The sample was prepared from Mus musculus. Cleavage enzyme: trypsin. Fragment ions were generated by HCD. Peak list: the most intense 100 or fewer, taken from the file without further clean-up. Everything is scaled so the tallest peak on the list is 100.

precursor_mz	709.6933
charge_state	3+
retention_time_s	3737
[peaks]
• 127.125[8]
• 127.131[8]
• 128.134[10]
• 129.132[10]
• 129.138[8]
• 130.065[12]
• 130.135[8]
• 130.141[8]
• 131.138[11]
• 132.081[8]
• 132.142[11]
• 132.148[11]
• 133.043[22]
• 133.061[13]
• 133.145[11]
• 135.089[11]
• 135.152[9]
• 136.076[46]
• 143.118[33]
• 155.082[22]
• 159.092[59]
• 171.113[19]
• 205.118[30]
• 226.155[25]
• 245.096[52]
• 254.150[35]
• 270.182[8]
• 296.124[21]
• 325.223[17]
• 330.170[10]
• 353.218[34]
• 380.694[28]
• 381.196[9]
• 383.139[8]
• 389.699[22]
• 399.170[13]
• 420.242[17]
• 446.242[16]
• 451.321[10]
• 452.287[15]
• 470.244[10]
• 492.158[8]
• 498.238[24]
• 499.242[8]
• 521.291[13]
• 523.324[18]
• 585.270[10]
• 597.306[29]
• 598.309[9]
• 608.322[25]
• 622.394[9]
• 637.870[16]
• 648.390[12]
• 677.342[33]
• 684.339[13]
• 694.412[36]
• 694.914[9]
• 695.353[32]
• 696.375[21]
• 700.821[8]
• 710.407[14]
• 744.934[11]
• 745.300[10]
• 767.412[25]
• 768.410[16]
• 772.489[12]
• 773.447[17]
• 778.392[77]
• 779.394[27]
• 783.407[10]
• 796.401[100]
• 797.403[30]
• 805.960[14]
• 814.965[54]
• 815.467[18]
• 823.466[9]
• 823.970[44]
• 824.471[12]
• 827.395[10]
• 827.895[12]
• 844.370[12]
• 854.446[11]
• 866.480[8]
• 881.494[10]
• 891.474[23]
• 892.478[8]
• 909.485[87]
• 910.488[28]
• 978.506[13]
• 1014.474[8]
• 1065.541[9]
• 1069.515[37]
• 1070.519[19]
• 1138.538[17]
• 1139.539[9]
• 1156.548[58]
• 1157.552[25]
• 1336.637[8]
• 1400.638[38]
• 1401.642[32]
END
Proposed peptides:
#1 (tmtpro)-DTSSTLC(cam)SPM(ox)PGVVVAVS (prob. 0.95)
Matched intensity: 55% | Backbone bonds with an ion: 10 of 17 | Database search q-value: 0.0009 | Source protein: Propionyl-CoA carboxylase alpha chain, mitochondrial (Pcca, Q91ZA3) | Species: Mus musculus | Residues the ladder does not order: P9-M10, P11-A16, V17-S18
Fragment assignments: 127.125 -> reporter ion | 127.131 -> reporter ion | 128.134 -> reporter ion | 129.132 -> reporter ion | 129.138 -> reporter ion | 130.135 -> reporter ion | 130.141 -> reporter ion | 131.138 -> reporter ion | 132.142 -> reporter ion | 132.148 -> reporter ion | 133.043 -> C(cam) immonium | 133.145 -> reporter ion | 135.152 -> reporter ion | 205.118 -> y2+ | 254.150 -> internal PGV | 270.182 -> internal VVA | 353.218 -> internal PGVV | 399.170 -> internal PM(ox)PG | 420.242 -> b1+ | 452.287 -> internal PGVVV | 492.158 -> internal C(cam)SPM(ox) | 498.238 -> internal PM(ox)PGV | 499.242 -> internal PM(ox)PGV M+1 | 521.291 -> b2+ | 523.324 -> internal PGVVVA | 597.306 -> internal PM(ox)PGVV | 598.309 -> internal PM(ox)PGVV M+1 | 608.322 -> b3+ | 677.342 -> b4-H2O+ | 695.353 -> b4+ | 768.410 -> a5+ | 778.392 -> b5-H2O+ | 779.394 -> b5-H2O+ M+1 | 796.401 -> b5+ | 797.403 -> b5+ M+1 | 881.494 -> a6+ | 891.474 -> b6-H2O+ | 892.478 -> b6-H2O+ M+1 | 909.485 -> b6+ | 910.488 -> b6+ M+1 | 1069.515 -> b7+ | 1070.519 -> b7+ M+1 | 1138.538 -> b8-H2O+ | 1139.539 -> b8-H2O+ M+1 | 1156.548 -> b8+ | 1157.552 -> b8+ M+1 | 1336.637 -> b10-CH4SO+ | 1400.638 -> b10+ | 1401.642 -> b10+ M+1